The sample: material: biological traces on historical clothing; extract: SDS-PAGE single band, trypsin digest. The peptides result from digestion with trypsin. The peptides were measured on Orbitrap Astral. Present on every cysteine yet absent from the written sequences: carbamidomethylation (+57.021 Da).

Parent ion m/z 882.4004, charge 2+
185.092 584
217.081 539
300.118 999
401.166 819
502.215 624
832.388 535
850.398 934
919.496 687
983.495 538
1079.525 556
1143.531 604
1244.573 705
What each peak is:
217.081 → b2
300.118 → b3-H2O
401.166 → b4-H2O
502.215 → b5-H2O
850.398 → parent-CH4SO^2+
919.496 → y8-CH4SO
983.495 → y8
1079.525 → y9-CH4SO
1143.531 → y9
1244.573 → y10
Peptide call: DTTTTTCTGVEM[Oxidation]FRK
Est. probability: 0.90
Runners-up: -
Mass error: -0.2 ppm
Explained intensity: 86%
Bonds covered: 4 of 14
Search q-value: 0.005
Measured neutral mass: 1762.786 Da